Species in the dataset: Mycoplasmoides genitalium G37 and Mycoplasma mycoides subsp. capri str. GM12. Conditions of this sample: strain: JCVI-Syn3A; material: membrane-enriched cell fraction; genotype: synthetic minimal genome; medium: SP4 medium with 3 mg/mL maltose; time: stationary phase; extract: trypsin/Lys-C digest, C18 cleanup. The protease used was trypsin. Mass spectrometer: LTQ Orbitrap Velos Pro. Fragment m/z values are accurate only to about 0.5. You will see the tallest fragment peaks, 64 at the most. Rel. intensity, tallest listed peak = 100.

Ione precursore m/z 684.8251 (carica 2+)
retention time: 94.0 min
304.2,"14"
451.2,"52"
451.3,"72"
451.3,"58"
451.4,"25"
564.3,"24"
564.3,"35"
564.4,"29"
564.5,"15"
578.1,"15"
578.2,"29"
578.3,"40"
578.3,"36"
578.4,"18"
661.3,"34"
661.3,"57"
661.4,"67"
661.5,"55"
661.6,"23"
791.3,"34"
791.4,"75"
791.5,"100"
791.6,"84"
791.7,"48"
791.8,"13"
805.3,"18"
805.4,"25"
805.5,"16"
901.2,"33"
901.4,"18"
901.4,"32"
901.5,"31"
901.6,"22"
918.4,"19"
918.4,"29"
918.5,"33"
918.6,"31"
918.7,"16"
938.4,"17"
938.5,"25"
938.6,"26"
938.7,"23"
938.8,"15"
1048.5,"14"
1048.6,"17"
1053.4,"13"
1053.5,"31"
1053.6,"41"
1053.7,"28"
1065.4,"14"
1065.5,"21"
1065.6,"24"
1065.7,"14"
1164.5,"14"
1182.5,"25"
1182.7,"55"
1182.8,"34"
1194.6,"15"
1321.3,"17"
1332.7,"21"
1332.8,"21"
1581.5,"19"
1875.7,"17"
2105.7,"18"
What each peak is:
* 304.2 = y2+
* 451.3 = y3+
* 564.3 = y4+
* 791.5 = y6+
* 938.6 = y7+
* 1053.6 = y8+
* 1182.7 = y9+
* 578.3 = b5+
* 805.4 = b7+
* 918.5 = b8+
* 1065.6 = b9+
* 1194.6 = b10+
* 1164.5 = y9-H2O+
* 901.4 = b8-NH3+
* 1048.6 = b9-NH3+
Candidate peptides:
#1 GEEDFINLFER | 0.99
PTMs: none
Precursor mass error: -0.1 ppm
Explained intensity: 28%
Bonds covered: 8 of 10
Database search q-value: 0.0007
Precursor neutral mass: 1367.636 Da